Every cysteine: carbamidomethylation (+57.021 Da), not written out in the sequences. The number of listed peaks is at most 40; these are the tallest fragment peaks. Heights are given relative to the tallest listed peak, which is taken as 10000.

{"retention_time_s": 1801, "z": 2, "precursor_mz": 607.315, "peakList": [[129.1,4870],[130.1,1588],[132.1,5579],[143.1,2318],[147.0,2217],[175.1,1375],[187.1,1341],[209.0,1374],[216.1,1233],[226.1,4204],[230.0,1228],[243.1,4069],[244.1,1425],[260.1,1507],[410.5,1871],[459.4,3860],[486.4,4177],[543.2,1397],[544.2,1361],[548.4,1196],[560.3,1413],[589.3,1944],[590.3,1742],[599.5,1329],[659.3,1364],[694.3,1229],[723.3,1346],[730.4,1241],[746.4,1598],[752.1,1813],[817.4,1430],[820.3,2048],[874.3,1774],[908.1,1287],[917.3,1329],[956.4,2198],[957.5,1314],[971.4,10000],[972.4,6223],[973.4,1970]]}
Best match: NQPGASVDLNAK
Estimated confidence: near certain
Modified residues: none; Bond coverage: 7 of 11; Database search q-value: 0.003; Neutral mass: 1212.615 Da
Marked peaks:
y1	147.0
y5	560.3
y6	659.3
y7	746.4
y8	817.4
y9	874.3
y10	971.4
y10(2+)	486.4
b2	243.1
y1-H2O	129.1
y5-NH3	543.2
b2-NH3	226.1
y10 iso1	972.4

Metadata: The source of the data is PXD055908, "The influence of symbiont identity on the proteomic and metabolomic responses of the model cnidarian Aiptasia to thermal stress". The origin of the sample is Exaiptasia diaphana. Cleaved with trypsin. MS/MS on Orbitrap Fusion Lumos, fragmentation by HCD. Fragment masses are of low resolution, good to about 0.5 m/z.